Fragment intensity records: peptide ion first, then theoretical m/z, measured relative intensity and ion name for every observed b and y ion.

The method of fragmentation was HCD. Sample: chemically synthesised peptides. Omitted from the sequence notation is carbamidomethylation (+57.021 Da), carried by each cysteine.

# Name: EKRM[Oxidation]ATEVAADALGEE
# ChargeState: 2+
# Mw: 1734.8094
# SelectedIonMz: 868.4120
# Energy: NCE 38
m/z	Int.	Annotation
148.060	62	y1
277.103	13	y2
334.124	19	y3
414.246	16	b3
447.209	14	y4
481.242	33	b8(2+)
516.761	37	b9(2+)
552.279	19	b10(2+)
561.281	4	b4
609.793	100	b11(2+)
632.318	6	b5
645.311	19	b12(2+)
733.366	7	b6
862.409	32	b7
961.477	22	b8
1032.514	15	b9
1103.551	9	b10
1218.578	24	b11
1289.615	14	b12

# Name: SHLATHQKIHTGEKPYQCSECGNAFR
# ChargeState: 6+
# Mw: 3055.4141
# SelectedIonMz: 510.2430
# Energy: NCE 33
m/z	Int.	Annotation
175.119	48	y1
225.098	89	b2
322.187	62	y2
324.167	5	b6(2+)
338.182	41	b3
388.196	7	b7(2+)
393.224	100	y3
409.219	15	b4
418.895	5	b11(3+)
480.916	10	b13(3+)
507.267	48	y4
564.289	62	y5
577.315	16	b10(2+)
627.839	7	b11(2+)
647.326	16	b6
706.350	11	b18(3+)
720.871	12	b13(2+)
724.320	19	y6
784.918	6	b14(2+)

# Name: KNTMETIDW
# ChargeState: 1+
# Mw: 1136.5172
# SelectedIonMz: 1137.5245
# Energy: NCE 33
m/z	Int.	Annotation
205.097	30	y1
243.145	71	b2
320.124	33	y2
344.193	63	b3
433.208	5	y3
475.233	61	b4
534.256	5	y4
604.276	96	b5
705.324	88	b6
818.408	80	b7
933.435	100	b8